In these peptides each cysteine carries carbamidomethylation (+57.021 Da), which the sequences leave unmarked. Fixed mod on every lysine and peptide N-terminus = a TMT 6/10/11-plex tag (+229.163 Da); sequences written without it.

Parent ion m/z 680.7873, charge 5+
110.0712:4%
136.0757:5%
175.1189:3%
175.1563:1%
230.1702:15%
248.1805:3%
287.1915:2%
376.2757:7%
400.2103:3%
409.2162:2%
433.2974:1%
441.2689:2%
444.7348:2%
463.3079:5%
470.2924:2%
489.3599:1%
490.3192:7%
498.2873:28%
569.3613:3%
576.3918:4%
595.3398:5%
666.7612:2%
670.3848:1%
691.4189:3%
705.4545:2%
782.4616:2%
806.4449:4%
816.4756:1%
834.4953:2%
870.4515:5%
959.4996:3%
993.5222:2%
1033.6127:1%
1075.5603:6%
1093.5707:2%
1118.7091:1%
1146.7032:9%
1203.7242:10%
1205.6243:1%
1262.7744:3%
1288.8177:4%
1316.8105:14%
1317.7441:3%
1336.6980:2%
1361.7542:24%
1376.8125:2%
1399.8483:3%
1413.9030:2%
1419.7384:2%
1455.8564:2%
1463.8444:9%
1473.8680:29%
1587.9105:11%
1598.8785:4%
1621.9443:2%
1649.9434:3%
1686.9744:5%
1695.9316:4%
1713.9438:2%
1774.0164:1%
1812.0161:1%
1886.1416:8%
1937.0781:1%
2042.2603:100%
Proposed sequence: GPGGPPPKGLM[Oxidation]YSVNPNKVDDLSK
Est. probability: 0.99
Modifications: oxidation on M11 | Molecular formula: C141[13C]16H255N33[15N]4O43S | Intensity explained: 50% | Backbone bonds with an ion: 19 of 23 | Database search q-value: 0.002 | Taxon: Homo sapiens | Neutral mass: 3398.900 Da
Assignments:
110.0712:4% ?
136.0757:5% immonium Y
175.1189:3% ?
175.1563:1% ?
230.1702:15% intact tag
248.1805:3% ?
287.1915:2% b1
376.2757:7% y1
400.2103:3% ?
409.2162:2% ?
433.2974:1% ?
441.2689:2% b3
444.7348:2% ?
463.3079:5% y2
470.2924:2% a4
489.3599:1% ?
490.3192:7% ?
498.2873:28% b4
569.3613:3% internal PNK
576.3918:4% y3
595.3398:5% b5
666.7612:2% ?
670.3848:1% ?
691.4189:3% y4
705.4545:2% ?
782.4616:2% ?
806.4449:4% y5
816.4756:1% ?
834.4953:2% ?
870.4515:5% ?
959.4996:3% ?
993.5222:2% ?
1033.6127:1% ?
1075.5603:6% ?
1093.5707:2% ?
1118.7091:1% a8
1146.7032:9% b8
1203.7242:10% b9
1205.6243:1% ?
1262.7744:3% y7
1288.8177:4% a10
1316.8105:14% b10
1317.7441:3% ?
1336.6980:2% ?
1361.7542:24% ?
1376.8125:2% y8
1399.8483:3% b11-CH4SO
1413.9030:2% ?
1419.7384:2% ?
1455.8564:2% y9-H2O
1463.8444:9% b11
1473.8680:29% y9
1587.9105:11% y10
1598.8785:4% ?
1621.9443:2% ?
1649.9434:3% b13-CH4SO
1686.9744:5% y11
1695.9316:4% b13-H2O
1713.9438:2% b13
1774.0164:1% y12
1812.0161:1% ?
1886.1416:8% ?
1937.0781:1% y13
2042.2603:100% ?

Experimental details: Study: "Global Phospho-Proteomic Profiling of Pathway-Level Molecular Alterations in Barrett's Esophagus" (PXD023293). Organism: Homo sapiens. Experimental condition: material: esophageal biopsy; multiplexed: Barrett's esophagus, paired adjacent normal and non-Barrett's control biopsies. Digestion protease: trypsin. Measured on Q Exactive HF-X. Peaks come from MaxQuant's processed lists, in which most multiply charged fragments are given as 1+.